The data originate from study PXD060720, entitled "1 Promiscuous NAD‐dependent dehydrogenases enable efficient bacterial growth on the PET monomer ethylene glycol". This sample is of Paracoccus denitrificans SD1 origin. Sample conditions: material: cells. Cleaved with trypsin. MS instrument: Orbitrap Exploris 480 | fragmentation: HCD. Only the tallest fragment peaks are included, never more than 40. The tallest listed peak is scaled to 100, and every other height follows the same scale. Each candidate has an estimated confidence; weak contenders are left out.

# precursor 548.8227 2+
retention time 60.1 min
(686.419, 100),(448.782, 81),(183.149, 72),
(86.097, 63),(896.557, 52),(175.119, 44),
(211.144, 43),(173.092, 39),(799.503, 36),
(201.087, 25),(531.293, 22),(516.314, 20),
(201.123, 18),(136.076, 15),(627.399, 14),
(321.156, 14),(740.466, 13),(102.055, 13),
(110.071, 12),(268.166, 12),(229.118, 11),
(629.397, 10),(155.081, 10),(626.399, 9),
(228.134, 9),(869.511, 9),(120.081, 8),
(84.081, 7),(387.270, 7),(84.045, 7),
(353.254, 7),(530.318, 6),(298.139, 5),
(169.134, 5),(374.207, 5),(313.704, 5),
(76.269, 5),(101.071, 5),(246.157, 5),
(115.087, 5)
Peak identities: [(175.119, "y1+"), (387.270, "y3+"), (516.314, "y4+"), (629.397, "y5+"), (686.419, "y6+"), (799.503, "y7+"), (896.557, "y8+"), (448.782, "y8++"), (201.087, "b2+"), (298.139, "b3+"), (173.092, "a2+"), (183.149, "internal-PL-CO"), (211.144, "internal-PL"), (268.166, "internal-PLG"), (84.045, "imm(E-H2O)"), (86.097, "imm(L/I)"), (102.055, "imm(E)")]
Call: AEPLGIEIVR
Confidence: very strong, 99%
Mods: none; Calculated monoisotopic mass: 1095.6288 Da; Precursor mass error: +1.9 ppm; Intensity explained: 74%; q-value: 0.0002; From protein: Glycine dehydrogenase (decarboxylating) (gcvP, A1B4J2); Location: 190-199; Protein's organism: Paracoccus denitrificans; Observed mass: 1095.631 Da; Order taken from the database: A1-E2, I8-V9